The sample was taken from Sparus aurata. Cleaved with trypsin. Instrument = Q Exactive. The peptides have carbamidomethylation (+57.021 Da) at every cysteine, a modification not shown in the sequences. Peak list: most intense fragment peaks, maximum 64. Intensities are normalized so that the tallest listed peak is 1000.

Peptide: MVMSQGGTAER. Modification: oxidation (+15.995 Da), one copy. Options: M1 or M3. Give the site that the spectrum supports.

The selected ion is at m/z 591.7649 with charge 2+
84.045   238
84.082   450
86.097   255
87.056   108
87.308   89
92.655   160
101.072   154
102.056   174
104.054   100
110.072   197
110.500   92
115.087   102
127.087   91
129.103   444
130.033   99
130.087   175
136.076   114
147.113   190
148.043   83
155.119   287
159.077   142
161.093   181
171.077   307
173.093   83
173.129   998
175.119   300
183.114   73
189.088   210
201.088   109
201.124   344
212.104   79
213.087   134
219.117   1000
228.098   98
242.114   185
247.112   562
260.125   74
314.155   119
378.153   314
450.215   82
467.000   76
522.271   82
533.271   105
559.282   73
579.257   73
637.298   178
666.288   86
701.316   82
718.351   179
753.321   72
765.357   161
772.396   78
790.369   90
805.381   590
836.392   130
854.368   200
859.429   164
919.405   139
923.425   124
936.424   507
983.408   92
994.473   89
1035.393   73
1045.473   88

The site of modification is M1; the peptide is M(ox)VMSQGGTAER. Placement on M1 fits b2 at 247.112 and y9 at 936.424; placement on M3 does not.

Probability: 99%
Explained peaks: 175.12 = y1; 533.27 = y5; 718.35 = y7; 805.38 = y8; 936.42 = y9; 247.11 = b2; 378.15 = b3; 919.41 = y9-NH3; 183.11 = b2-CH4SO; 314.16 = b3-CH4SO; 219.12 = a2; 84.05 = imm(E-H2O); 101.07 = imm(Q); 102.06 = imm(E); 104.05 = imm(M)